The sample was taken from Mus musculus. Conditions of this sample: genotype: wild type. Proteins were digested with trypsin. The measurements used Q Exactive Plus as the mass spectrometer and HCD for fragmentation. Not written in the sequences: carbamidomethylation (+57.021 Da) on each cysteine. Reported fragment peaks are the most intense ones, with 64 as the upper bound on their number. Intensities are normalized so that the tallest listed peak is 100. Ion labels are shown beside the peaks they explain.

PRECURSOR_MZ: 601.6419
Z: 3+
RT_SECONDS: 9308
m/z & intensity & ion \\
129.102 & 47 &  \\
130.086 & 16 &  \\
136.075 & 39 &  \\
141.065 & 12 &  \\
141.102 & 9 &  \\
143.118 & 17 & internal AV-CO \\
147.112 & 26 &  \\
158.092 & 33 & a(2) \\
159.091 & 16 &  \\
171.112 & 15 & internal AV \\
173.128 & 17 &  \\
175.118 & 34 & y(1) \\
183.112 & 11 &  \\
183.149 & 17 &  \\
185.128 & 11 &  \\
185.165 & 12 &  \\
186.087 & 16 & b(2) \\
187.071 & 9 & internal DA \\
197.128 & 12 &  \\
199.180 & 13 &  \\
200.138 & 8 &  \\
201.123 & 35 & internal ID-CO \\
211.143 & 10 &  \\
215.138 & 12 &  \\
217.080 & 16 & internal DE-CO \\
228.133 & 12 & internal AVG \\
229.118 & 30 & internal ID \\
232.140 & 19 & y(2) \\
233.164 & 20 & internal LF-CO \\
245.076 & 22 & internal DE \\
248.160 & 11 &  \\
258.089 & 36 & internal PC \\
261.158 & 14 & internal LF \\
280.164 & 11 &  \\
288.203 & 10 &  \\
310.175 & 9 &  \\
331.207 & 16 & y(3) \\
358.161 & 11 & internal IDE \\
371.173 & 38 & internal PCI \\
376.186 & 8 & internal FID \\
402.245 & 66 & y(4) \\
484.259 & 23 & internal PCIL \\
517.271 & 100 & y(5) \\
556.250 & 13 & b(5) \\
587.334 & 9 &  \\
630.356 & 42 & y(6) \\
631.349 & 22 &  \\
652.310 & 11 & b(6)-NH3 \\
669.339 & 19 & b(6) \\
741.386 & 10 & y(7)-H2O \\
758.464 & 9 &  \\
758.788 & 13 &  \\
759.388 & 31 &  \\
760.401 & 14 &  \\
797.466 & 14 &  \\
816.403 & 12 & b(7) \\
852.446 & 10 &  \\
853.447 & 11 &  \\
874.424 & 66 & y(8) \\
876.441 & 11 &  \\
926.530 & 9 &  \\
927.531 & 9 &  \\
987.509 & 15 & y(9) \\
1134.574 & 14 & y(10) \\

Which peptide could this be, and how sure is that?
NAPCILFIDEIDAVGR (confidence 0.99)

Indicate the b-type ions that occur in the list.
b2, b5, b6 and b7.

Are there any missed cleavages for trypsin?
Zero.